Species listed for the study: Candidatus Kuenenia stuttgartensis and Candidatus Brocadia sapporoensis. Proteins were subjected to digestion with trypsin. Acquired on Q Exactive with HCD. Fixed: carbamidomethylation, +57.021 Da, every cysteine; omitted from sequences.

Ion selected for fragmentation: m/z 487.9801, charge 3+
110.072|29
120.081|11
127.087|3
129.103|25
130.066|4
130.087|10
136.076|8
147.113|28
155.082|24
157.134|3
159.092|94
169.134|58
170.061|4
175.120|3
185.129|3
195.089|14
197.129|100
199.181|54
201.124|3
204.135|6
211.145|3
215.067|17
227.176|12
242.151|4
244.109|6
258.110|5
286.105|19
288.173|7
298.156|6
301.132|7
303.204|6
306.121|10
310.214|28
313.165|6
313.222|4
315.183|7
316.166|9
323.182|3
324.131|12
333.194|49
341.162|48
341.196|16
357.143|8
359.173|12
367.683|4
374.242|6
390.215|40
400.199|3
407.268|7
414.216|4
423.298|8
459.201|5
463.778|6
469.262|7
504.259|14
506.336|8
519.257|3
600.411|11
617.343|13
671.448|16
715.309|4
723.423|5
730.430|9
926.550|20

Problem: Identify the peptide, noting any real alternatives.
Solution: LIPVIPVILYHGK, 0.99

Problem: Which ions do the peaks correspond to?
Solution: 147.113 (y1 +K), 204.135 (y2 +G), 341.196 (y3 +H), 504.259 (y4 +Y), 617.343 (y5 +L), 730.430 (y6 +I), 926.550 (y8 +PV), 463.778 (y8^2), 227.176 (b2 +LI), 423.298 (b4 +PV), 129.103 (y1-H2O), 130.087 (y1-NH3), 323.182 (y3-H2O), 199.181 (a2), 310.214 (int IPV), 407.268 (int PVIP), 414.216 (int LYH), 506.336 (int PVIPV), 723.423 (int PVILYH), 110.072 (imm. H), 136.076 (imm. Y)

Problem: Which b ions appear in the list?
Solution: b2 and b4.

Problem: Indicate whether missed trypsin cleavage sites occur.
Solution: Missed sites: 0.

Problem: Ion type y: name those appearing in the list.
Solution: y1, y2, y3, y4, y5, y6 and y8.